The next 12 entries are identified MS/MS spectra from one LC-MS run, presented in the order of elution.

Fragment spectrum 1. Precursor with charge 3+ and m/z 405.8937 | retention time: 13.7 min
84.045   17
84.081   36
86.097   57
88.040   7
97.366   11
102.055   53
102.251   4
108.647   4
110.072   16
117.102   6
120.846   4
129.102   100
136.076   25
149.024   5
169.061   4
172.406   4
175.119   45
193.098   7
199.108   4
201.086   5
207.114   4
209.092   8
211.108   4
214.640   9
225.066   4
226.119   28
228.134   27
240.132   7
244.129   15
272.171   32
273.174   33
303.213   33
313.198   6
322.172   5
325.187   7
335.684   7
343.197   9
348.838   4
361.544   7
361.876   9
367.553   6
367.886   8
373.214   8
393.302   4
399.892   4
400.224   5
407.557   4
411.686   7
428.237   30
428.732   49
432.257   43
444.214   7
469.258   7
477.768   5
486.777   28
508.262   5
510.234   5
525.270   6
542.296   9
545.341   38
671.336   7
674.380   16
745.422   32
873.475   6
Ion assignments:
  175.119 y1 +R
  303.213 y2 +K
  432.257 y3 +E
  545.341 y4 +I
  273.174 y4++
  674.380 y5 +E
  745.422 y6 +A
  373.214 y6++
  873.475 y7 +Q
  486.777 y8++ +V
  367.553 y9+++ +K
  244.129 b2 +DK
  343.197 b3 +V
  542.296 b5 +QA
  671.336 b6 +E
  428.237 y7-H2O++
  428.732 y7-NH3++
  477.768 y8-H2O++
  226.119 b2-H2O
  325.187 b3-H2O
  525.270 b5-NH3
  88.040 a1
  399.892 precursor-H2O+++
  400.224 precursor-NH3+++
  201.086 int. AE
  228.134 int. VQ
  84.045 immonium E-H2O
  84.081 immonium K-NH3
  86.097 immonium L/I
  102.055 immonium E
Best candidate: DKVQAEIEKR
Reliability: 99%
Runners-up: none found
Bond coverage: 9 of 9
Precursor neutral mass: 1214.659 Da

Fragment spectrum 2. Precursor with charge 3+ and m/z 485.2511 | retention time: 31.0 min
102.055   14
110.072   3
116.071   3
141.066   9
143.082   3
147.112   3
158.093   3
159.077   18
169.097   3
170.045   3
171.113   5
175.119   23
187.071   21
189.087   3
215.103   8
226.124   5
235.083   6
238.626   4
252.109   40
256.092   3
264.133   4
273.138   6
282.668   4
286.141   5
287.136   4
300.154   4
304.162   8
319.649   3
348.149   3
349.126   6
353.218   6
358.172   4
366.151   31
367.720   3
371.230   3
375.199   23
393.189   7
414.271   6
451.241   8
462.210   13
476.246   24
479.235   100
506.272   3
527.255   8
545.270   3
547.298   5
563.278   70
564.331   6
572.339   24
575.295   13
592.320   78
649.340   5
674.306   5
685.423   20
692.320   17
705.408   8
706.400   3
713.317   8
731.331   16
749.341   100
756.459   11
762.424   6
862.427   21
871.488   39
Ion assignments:
  175.119 y1 +R
  304.162 y2 +E
  375.199 y3 +A
  476.246 y4 +T
  238.626 y4++
  563.278 y5 +S
  692.320 y6 +E
  749.341 y7 +G
  862.427 y8 +I
  252.109 b2 +NH
  366.151 b3 +N
  479.235 b4 +L
  592.320 b5 +L
  705.408 b6 +I
  762.424 b7 +G
  158.093 y1-NH3
  287.136 y2-NH3
  358.172 y3-NH3
  545.270 y5-H2O
  273.138 y5-H2O++
  674.306 y6-H2O
  731.331 y7-H2O
  235.083 b2-NH3
  349.126 b3-NH3
  462.210 b4-NH3
  575.295 b5-NH3
  451.241 a4
  159.077 int. GE-CO
  171.113 int. IG
  187.071 int. GE
  189.087 int. ST
  300.154 int. IGE
  102.055 immonium E
  110.072 immonium H
Best candidate: NHNLLIGESTAER
Reliability: 99%
Runners-up: none found
Bond coverage: 11 of 12
Precursor neutral mass: 1452.731 Da
Apparently also in the isolation window: VNAISAGPIK, 2+, precursor 485.29. Ions: y1 147.112, y4 414.271, y6 572.339, y7 685.423, y8 756.459

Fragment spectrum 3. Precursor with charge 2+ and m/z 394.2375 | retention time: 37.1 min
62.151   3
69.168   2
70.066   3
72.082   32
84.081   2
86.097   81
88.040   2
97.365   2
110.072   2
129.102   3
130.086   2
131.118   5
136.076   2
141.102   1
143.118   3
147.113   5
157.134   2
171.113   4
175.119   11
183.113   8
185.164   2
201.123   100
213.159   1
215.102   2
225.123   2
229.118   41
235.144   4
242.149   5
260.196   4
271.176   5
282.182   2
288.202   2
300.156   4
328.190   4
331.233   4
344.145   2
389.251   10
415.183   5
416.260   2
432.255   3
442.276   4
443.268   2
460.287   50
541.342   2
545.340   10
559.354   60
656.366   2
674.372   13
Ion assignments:
  175.119 y1 +R
  288.202 y2 +I
  389.251 y3 +T
  460.287 y4 +A
  559.354 y5 +V
  229.118 b2 +DL
  328.190 b3 +V
  271.176 y2-NH3
  442.276 y4-H2O
  541.342 y5-H2O
  88.040 a1
  201.123 a2
  143.118 int. VA-CO
  171.113 int. VA
  185.164 int. LV-CO
  213.159 int. LV
  72.082 immonium V
  86.097 immonium L/I
Best candidate: DLVATIR
Reliability: 98%
Runners-up: none found
Bond coverage: 5 of 6
Precursor neutral mass: 786.460 Da

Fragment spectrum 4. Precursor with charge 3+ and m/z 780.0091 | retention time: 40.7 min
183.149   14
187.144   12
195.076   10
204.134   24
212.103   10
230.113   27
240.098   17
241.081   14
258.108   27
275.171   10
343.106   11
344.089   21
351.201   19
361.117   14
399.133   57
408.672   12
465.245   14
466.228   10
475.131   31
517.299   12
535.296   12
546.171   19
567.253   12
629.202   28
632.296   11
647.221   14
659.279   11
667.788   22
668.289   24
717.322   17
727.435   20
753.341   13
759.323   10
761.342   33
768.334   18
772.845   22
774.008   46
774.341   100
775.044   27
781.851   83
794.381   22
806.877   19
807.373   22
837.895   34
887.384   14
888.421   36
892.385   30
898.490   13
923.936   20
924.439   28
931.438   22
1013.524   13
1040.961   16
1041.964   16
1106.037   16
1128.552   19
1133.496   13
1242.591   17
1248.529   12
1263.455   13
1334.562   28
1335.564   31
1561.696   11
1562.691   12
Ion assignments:
  204.134 y2 +GK
  351.201 y3 +F
  465.245 y4 +N
  794.381 y7 +SNQ
  931.438 y8 +H
  1133.496 y10 +SD
  567.253 y10++
  1334.562 y12 +SN
  667.788 y12++
  717.322 y13++ +V
  1561.696 y15 +GA
  837.895 y16++ +I
  888.421 y17++ +T
  923.936 y18++ +A
  1040.961 y20++ +CM
  258.108 b2 +QE
  361.117 b3 +C
  659.279 y12-NH3++
  772.845 y15-NH3++
  240.098 b2-H2O
  241.081 b2-NH3
  343.106 b3-H2O
  344.089 b3-NH3
  475.131 b4-NH3
  546.171 b5-NH3
  647.221 b6-NH3
  759.323 b7-H2O
  230.113 a2
  774.008 precursor-H2O+++
  774.341 precursor-NH3+++
  668.289 y12++ isotope
  924.439 y18++ isotope
  1335.564 y12 isotope
  1562.691 y15 isotope
Best candidate: QECMATIGAVSNSDHSNQNFGK
Reliability: 90%
Runners-up: none found
Precursor neutral mass: 2337.005 Da
Apparently also in the isolation window: MGETHEGASTM[Oxidation]DWMEQEAER, 3+, precursor 780.98. Ions: y5 632.296, y6 761.342, y7 892.385, b12 1263.455

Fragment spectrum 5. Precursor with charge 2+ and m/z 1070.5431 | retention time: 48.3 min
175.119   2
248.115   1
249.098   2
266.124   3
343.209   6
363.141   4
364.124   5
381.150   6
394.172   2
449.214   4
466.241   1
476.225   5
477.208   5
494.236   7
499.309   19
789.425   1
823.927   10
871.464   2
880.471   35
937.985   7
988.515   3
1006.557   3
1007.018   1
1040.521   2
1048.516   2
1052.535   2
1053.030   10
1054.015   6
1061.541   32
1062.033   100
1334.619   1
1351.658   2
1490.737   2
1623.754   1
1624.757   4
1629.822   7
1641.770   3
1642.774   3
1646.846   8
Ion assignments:
  175.119 y1 +R
  343.209 y3 +PA
  499.309 y4 +R
  988.515 y9
  1351.658 y12 +FSE
  1646.846 y15 +PVV
  823.927 y15++
  880.471 y16++ +I
  937.985 y17++ +D
  266.124 b2 +QH
  381.150 b3 +D
  494.236 b4 +I
  789.425 b7 +PVV
  1641.770 b15
  1629.822 y15-NH3
  871.464 y16-H2O++
  248.115 b2-H2O
  249.098 b2-NH3
  363.141 b3-H2O
  364.124 b3-NH3
  476.225 b4-H2O
  477.208 b4-NH3
  1623.754 b15-H2O
  1624.757 b15-NH3
  466.241 a4
  1061.541 precursor-H2O++
  1062.033 precursor-NH3++
  1642.774 b15 isotope
Best candidate: QHDIPVVFSESTVSDRPAR
Reliability: 90%
Runners-up: none found
Bond coverage: 8 of 18
Precursor neutral mass: 2139.072 Da

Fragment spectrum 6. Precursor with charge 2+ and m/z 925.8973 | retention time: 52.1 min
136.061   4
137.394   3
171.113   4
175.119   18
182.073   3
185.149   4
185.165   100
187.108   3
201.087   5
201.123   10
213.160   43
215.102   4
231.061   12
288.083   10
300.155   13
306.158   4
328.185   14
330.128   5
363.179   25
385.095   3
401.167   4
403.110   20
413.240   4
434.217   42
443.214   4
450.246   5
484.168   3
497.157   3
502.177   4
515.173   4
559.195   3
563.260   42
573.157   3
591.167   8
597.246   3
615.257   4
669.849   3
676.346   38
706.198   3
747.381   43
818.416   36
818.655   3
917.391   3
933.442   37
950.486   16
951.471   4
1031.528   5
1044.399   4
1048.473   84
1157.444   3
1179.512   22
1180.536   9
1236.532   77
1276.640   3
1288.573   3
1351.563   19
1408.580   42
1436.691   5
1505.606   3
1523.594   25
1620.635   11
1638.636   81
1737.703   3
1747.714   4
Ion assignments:
  175.119 y1 +R
  306.158 y2 +M
  363.179 y3 +G
  434.217 y4 +A
  563.260 y5 +E
  676.346 y6 +L
  747.381 y7 +A
  818.416 y8 +A
  933.442 y9 +D
  1048.473 y10 +D
  1179.512 y11 +M
  1236.532 y12 +G
  1351.563 y13 +D
  1408.580 y14 +G
  1523.594 y15 +D
  1638.636 y16 +D
  1737.703 y17 +V
  213.160 b2 +IV
  328.185 b3 +D
  443.214 b4 +D
  615.257 b6 +GD
  1505.606 y15-H2O
  1620.635 y16-H2O
  597.246 b6-H2O
  1157.444 b12-H2O
  185.165 a2
  917.391 precursor-NH3++
  187.108 int. VD-CO
  201.087 int. EA
  215.102 int. VD
  231.061 int. DD
  288.083 int. DDG
  330.128 int. VDD
  403.110 int. DDGD
Best candidate: IVDDGDGMDDAALEAGMR
Reliability: 99%
Runners-up: none found
Bond coverage: 17 of 17
Precursor neutral mass: 1849.780 Da

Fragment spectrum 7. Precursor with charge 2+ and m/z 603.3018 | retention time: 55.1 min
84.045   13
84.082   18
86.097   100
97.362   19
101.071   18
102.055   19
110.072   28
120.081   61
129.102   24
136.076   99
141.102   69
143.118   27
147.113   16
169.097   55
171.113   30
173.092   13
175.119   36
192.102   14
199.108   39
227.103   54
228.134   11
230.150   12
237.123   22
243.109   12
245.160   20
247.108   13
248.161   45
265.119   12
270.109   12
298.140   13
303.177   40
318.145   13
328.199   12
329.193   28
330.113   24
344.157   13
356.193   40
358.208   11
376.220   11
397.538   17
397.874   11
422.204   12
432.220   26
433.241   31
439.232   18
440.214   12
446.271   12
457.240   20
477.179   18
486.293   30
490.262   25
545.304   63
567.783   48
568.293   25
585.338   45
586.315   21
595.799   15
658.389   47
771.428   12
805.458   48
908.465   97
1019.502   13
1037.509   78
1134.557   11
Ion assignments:
  175.119 y1 +R
  303.177 y2 +Q
  432.220 y3 +E
  545.304 y4 +I
  658.389 y5 +I
  805.458 y6 +F
  908.465 y7 +C
  1037.509 y8 +E
  1134.557 y9 +P
  567.783 y9++
  169.097 b2 +AP
  298.140 b3 +E
  1019.502 y8-H2O
  141.102 a2
  199.108 int. PE-CO
  227.103 int. PE
  330.113 int. PEC
  477.179 int. PECF
  84.045 immonium E-H2O
  86.097 immonium L/I
  101.071 immonium Q
  102.055 immonium E
  120.081 immonium F
Best candidate: APECFIIEQR
Reliability: 90%
Runners-up: none found
Precursor neutral mass: 1204.589 Da

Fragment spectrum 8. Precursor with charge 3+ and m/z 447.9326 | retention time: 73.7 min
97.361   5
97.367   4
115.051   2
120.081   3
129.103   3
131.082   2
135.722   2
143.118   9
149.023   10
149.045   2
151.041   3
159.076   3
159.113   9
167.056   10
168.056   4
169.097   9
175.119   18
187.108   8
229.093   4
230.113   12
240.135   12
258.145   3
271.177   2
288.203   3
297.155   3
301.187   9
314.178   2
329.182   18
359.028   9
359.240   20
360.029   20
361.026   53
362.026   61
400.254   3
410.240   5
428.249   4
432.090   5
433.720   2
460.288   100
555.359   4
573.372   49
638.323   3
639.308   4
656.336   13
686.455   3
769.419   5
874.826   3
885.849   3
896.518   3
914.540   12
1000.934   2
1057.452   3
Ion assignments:
  175.119 y1 +R
  288.203 y2 +L
  359.240 y3 +A
  460.288 y4 +T
  573.372 y5 +L
  686.455 y6 +L
  914.540 y9 +GGN
  187.108 b2 +VS
  258.145 b3 +A
  329.182 b4 +A
  428.249 b5 +V
  656.336 b8 +GGN
  769.419 b9 +L
  271.177 y2-NH3
  555.359 y5-H2O
  169.097 b2-H2O
  240.135 b3-H2O
  410.240 b5-H2O
  638.323 b8-H2O
  639.308 b8-NH3
  159.113 a2
  301.187 a4
  400.254 a5
  115.051 int. GG
  131.082 int. SA-CO
  159.076 int. SA
  229.093 int. GGN
  230.113 int. SAA
Best candidate: VSAAVGGNLLTALR
Reliability: 99%
Runners-up: none found
Bond coverage: 10 of 13
Precursor neutral mass: 1340.776 Da

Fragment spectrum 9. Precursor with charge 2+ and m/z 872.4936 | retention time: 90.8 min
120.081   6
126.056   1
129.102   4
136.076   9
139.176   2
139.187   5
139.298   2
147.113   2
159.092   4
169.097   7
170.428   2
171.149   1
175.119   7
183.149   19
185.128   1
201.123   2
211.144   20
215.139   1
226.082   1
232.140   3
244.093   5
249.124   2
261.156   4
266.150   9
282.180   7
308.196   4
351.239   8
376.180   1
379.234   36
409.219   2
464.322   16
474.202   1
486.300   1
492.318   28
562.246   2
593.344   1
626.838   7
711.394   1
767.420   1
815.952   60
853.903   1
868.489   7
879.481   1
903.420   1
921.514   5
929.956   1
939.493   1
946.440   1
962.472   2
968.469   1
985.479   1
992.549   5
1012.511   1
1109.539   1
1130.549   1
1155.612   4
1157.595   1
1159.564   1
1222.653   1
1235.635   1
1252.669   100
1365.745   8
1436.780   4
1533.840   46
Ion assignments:
  175.119 y1 +R
  409.219 y3 +FS
  593.344 y5 +AI
  921.514 y8 +TQV
  992.549 y9 +A
  1155.612 y10 +Y
  1252.669 y11 +P
  626.838 y11++
  1365.745 y12 +L
  1436.780 y13 +A
  1533.840 y14 +P
  767.420 y14++
  815.952 y15++ +P
  211.144 b2 +LP
  308.196 b3 +P
  379.234 b4 +A
  492.318 b5 +L
  1235.635 y11-NH3
  183.149 a2
  351.239 a4
  464.322 a5
  169.097 int. PA
  185.128 int. AL
  266.150 int. PPA
  282.180 int. PAL
  120.081 immonium F
  136.076 immonium Y
Best candidate: LPPALPYATQVAIFSR
Reliability: 99%
Runners-up: none found
Bond coverage: 11 of 15
Precursor neutral mass: 1742.973 Da

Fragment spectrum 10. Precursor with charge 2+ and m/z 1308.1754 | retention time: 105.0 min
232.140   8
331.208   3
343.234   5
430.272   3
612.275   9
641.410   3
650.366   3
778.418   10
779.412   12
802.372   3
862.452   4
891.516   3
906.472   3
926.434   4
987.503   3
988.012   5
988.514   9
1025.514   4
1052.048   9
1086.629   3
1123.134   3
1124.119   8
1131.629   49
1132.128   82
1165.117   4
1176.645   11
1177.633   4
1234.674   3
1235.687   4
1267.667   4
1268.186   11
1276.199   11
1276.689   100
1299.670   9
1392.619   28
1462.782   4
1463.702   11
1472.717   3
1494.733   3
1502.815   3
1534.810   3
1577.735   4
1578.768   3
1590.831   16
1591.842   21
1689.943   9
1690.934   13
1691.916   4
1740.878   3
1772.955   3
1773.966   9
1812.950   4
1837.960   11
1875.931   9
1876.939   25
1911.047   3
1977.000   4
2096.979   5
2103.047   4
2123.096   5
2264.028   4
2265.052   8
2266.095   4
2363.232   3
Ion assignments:
  232.140 y2 +GR
  331.208 y3 +V
  430.272 y4 +V
  650.366 y6 +GY
  778.418 y7 +Q
  891.516 y8 +I
  1234.674 y11 +TEL
  1462.782 y13 +EV
  1590.831 y15 +GA
  1689.943 y16 +V
  987.503 y18++ +HM[Oxidation]
  779.412 b8
  926.434 b9 +M[Oxidation]
  1025.514 b10 +V
  1837.960 b18
  1772.955 y17-CH4SO
  1299.670 precursor-NH3++
  988.012 y18++ isotope
  988.514 y18++ 2nd isotope
  1235.687 y11 isotope
  1591.842 y15 isotope
  1690.934 y16 isotope
Best candidate: TGELLGAHM[Oxidation]VGAEVTELIQGYVVGR
Reliability: 99%
Runners-up: none found
Bond coverage: 12 of 24
Precursor neutral mass: 2614.336 Da

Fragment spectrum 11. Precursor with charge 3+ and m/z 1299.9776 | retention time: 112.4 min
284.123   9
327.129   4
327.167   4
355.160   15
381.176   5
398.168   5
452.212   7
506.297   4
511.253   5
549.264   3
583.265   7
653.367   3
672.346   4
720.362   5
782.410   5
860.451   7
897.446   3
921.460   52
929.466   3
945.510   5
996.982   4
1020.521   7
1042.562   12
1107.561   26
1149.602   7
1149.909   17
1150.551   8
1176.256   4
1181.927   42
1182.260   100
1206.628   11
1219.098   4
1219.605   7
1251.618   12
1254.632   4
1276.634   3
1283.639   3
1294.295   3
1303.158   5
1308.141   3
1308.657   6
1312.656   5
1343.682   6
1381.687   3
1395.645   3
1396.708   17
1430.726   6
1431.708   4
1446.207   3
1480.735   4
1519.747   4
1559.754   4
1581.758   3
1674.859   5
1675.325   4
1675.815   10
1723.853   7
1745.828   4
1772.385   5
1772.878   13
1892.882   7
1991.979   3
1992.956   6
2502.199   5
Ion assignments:
  583.265 y5
  921.460 y8 +PQI
  1020.521 y9 +V
  1107.561 y10 +S
  1206.628 y11 +V
  1343.682 y12 +H
  672.346 y12++
  1430.726 y13 +S
  1559.754 y14 +E
  1745.828 y16 +AD
  1892.882 y17 +F
  1991.979 y18 +V
  2502.199 y23
  1251.618 y23++
  1308.141 y24++ +I
  1381.687 y25++ +F
  1446.207 y26++ +E
  1519.747 y27++ +F
  1675.325 y30++ +PTL
  1723.853 y31++ +P
  1772.385 y32++ +P
  355.160 b4
  452.212 b5 +P
  549.264 b6 +P
  860.451 b9 +PTL
  1283.639 b12 +FEF
  1396.708 b13 +I
  1480.735 b28-NH3++
  327.167 a4
  1294.295 precursor-NH3+++
  284.123 int. PGE
  327.129 int. PDN
  381.176 int. PGEP
  398.168 int. PDNA
  506.297 int. PPPTL
  511.253 int. PDNAI
  653.367 int. PPPTLF
  1675.815 y30++ isotope
  1772.878 y32++ isotope
Best candidate: APGEPPPTLFEFIPDNAIVFADESHVSVPQIGGMYR
Reliability: 99%
Runners-up: none found
Bond coverage: 19 of 35
Precursor neutral mass: 3896.911 Da

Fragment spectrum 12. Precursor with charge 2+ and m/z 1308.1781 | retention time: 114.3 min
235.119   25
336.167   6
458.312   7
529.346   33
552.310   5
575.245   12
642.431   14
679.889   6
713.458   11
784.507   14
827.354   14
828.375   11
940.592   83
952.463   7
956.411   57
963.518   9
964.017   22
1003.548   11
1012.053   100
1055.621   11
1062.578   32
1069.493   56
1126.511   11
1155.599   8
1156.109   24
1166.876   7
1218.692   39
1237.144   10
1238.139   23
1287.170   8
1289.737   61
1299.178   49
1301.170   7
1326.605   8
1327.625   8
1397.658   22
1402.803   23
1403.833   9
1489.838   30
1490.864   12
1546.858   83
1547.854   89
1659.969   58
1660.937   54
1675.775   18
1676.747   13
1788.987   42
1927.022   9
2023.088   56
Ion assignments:
  458.312 y4
  529.346 y5 +A
  642.431 y6 +I
  713.458 y7 +A
  784.507 y8 +A
  940.592 y10 +GV
  1055.621 y11 +D
  1218.692 y12 +Y
  1289.737 y13 +A
  1402.803 y14 +L
  1489.838 y15 +S
  1546.858 y16 +G
  1659.969 y17 +L
  1788.987 y18 +E
  963.518 y19++ +H
  2023.088 y20 +P
  1012.053 y20++
  1062.578 y21++ +T
  1155.599 y23++ +GE
  1237.144 y24++ +Y
  956.411 b9
  1069.493 b10 +L
  1126.511 b11 +G
  1397.658 b14 +SLA
  1675.775 b16 +YD
  1003.548 y20-NH3++
  575.245 b6-H2O
  1299.178 precursor-H2O++
  235.119 int. PH
  336.167 int. TPH
  1547.854 y16 isotope
Best candidate: AAYGETPHELGSLAYDGVAAIAALVR
Reliability: 99%
Runners-up: none found
Bond coverage: 19 of 25
Precursor neutral mass: 2614.342 Da

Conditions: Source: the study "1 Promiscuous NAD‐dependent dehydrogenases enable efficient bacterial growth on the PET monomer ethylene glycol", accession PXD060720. Origin (species): Paracoccus denitrificans SD1. The sample: material: cells. The protease here was trypsin. MS2 spectra: HCD, acquired on Orbitrap Exploris 480.